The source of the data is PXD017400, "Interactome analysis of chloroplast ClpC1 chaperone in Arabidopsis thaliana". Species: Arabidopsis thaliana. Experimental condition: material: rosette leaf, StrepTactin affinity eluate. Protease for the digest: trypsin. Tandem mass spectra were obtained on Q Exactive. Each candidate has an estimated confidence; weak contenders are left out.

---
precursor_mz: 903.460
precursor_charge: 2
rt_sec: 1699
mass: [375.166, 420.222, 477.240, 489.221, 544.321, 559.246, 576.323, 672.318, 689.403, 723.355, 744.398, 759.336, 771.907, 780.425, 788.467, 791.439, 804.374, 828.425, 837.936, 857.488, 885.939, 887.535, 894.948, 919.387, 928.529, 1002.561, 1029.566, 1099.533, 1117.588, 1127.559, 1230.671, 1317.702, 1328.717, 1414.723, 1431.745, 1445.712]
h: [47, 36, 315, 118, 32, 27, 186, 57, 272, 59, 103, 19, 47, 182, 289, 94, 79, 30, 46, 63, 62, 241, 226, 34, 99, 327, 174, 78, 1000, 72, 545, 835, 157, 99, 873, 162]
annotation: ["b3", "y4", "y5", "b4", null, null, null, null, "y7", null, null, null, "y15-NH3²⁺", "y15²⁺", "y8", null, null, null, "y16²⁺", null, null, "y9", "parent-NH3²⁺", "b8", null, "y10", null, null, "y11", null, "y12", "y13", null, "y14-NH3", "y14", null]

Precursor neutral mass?
1804.905 Da, from (m/z − 1.00728) × 2.

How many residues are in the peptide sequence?
17 residues.

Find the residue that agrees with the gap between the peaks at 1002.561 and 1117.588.
The spacing of 115.027 matches aspartate (D), whose residue mass is 115.027.

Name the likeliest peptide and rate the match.
MDKNSIDDVVLVGGSTR
How sure: 99%